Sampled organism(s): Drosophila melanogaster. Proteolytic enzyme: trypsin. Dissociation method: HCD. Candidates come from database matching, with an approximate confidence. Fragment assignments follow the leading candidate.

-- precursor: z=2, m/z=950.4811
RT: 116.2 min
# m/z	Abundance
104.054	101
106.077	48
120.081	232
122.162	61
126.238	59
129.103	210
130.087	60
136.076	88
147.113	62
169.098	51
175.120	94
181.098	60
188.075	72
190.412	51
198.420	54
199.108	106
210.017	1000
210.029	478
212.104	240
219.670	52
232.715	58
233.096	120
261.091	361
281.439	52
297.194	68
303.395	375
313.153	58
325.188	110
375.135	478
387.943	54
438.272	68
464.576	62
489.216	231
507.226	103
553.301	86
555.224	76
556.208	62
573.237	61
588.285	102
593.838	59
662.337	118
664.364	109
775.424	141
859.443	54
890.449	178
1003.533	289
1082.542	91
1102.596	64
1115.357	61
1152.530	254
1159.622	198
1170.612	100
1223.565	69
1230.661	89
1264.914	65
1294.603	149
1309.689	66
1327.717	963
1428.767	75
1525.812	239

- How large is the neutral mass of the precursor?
  Subtract 1.00728 from the m/z and multiply the result by 2: 1898.948 Da.

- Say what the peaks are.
  y1 147.113 | y6 662.337 | y7 775.424 | y8 890.449 | y9 1003.533 | y10 1102.596 | y11 1159.622 | y12 1230.661 | y13 1327.717 | y13^2 664.364 | y14 1428.767 | y15 1525.812 | b2 261.091 | b3 375.135 | b5 573.237 | y1-H2O 129.103 | y1-NH3 130.087 | b5-H2O 555.224 | b5-NH3 556.208 | a2 233.096 | internal PA 169.098 | internal PT-H2O 181.098 | internal PT 199.108 | internal NP 212.104 | internal NPT 313.153 | internal PAGV 325.188 | internal PAGVI 438.272 | internal PAGVID 553.301 | imm M 104.054

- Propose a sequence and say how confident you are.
  MENPTPAGVIDISDDVVK (99%)

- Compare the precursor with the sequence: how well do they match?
  The deviation from the calculated m/z of 950.4720 is +9.5 ppm.